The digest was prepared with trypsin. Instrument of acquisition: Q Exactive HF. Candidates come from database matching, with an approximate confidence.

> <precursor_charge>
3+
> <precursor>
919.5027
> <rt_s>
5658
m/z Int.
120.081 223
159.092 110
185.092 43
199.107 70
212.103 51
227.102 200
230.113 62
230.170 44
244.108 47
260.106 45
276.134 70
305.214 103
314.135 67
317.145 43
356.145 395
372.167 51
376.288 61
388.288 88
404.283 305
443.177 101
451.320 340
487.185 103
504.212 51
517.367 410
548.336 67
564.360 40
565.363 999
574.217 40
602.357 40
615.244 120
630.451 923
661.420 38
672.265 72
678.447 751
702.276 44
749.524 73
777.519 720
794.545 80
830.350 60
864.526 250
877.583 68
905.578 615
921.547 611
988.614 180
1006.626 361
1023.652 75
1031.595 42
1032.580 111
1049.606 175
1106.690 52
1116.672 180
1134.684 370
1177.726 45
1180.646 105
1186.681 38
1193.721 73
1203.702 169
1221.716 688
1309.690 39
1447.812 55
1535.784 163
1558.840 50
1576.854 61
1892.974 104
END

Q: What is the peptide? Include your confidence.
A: (tmtpro)-VLLFQTQSPEEMQGWINK(tmtpro) (firm, 99%)

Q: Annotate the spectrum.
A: 451.32 -> y1 +K(tmtpro); 565.36 -> y2 +N; 678.45 -> y3 +I; 864.53 -> y4 +W; 921.55 -> y5 +G; 1049.61 -> y6 +Q; 1180.65 -> y7 +M; 1309.69 -> y8 +E; 1535.78 -> y10 +PE; 404.28 -> b1 +(tmtpro)-V; 517.37 -> b2 +L; 630.45 -> b3 +L; 777.52 -> b4 +F; 905.58 -> b5 +Q; 1006.63 -> b6 +T; 1134.68 -> b7 +Q; 1221.72 -> b8 +S; 1447.81 -> b10 +PE; 1576.85 -> b11 +E; 1892.97 -> b14 +MQG; 548.34 -> y2-NH3; 661.42 -> y3-NH3; 1032.58 -> y6-NH3; 988.61 -> b6-H2O; 1116.67 -> b7-H2O; 1203.70 -> b8-H2O; 1558.84 -> b11-H2O; 376.29 -> a1; 749.52 -> a4; 877.58 -> a5; 1106.69 -> a7; 1193.72 -> a8; 185.09 -> internal SP; 199.11 -> internal PE-CO; 212.10 -> internal QT-H2O; 227.10 -> internal PE; 230.11 -> internal QT; 244.11 -> internal GW; 260.11 -> internal MQ; 276.13 -> internal FQ; 314.14 -> internal SPE; 317.15 -> internal TQS; 356.15 -> internal PEE; 372.17 -> internal QGW; 443.18 -> internal SPEE; 487.19 -> internal PEEM; 615.24 -> internal PEEMQ; 672.27 -> internal PEEMQG; 120.08 -> immonium F; 159.09 -> immonium W; 305.21 -> whole tag

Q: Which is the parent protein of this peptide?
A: Pleckstrin and Sec7 domain containing 3 (Psd3, A0A8I5Y8H6), residues 1123 to 1140.